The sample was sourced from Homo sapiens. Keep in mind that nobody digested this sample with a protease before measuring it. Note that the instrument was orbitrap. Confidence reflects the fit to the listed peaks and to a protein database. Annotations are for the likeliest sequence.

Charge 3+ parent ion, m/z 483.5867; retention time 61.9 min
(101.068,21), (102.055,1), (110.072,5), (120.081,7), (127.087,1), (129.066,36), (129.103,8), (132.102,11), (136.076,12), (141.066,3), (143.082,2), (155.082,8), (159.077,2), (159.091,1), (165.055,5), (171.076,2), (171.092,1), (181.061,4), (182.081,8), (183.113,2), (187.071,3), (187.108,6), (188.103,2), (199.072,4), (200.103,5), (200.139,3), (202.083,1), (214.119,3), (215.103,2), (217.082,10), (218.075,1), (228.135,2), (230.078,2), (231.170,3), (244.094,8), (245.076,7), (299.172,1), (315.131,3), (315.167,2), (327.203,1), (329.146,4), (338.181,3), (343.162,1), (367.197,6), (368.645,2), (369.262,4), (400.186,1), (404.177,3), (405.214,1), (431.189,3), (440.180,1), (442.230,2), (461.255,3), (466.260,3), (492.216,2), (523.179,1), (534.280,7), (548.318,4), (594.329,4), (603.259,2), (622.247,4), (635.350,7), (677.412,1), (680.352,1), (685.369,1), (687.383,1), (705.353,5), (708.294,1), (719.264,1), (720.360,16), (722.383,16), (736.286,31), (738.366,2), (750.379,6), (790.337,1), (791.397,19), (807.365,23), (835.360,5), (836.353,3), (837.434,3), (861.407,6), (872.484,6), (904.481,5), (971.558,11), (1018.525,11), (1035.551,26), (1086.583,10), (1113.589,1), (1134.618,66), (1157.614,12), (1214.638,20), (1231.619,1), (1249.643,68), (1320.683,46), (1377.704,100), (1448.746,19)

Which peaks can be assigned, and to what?
182.08 is y1+, 338.18 is y2+, 461.26 is y7++, 1035.55 is y8+, 1134.62 is y9+, 1249.64 is y10+, 1320.68 is y11+, 1377.70 is y12+, 129.07 is b2+, 200.10 is b3+, 315.13 is b4+, 534.28 is y4-NH3+, 720.36 is y5-NH3+, 791.40 is y6-NH3+, 904.48 is y7-NH3+, 1018.53 is y8-NH3+, 680.35 is y12-H2O++, 1448.75 is p+, 159.08 is internal-AD-CO, 187.07 is internal-AD, 187.11 is internal-DV-CO, 200.14 is internal-NL-CO, 214.12 is internal-VN, 215.10 is internal-DV, 228.14 is internal-NL, 244.09 is internal-GAD, 299.17 is internal-NLA, 327.20 is internal-VNL, 329.15 is internal-DVN, 343.16 is internal-GADV, 400.19 is internal-ADVN, 442.23 is internal-DVNL, 136.08 is immonium Y, 159.09 is immonium W

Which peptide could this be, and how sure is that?
AGADVNLAWGRRY - very strong

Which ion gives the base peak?
The annotation at m/z 1377.704 is y12+, which stands for the last 12 residues (GADVNLAWGRRY), charge 1+.

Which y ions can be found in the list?
y1, y2, y7, y8, y9, y10, y11 and y12.

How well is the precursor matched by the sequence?
The theoretical m/z is 483.5846, which gives an error of +4.3 ppm.

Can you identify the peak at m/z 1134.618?
Peak m/z 1134.618 -> y9+: the last 9 residues (VNLAWGRRY), charge 1+.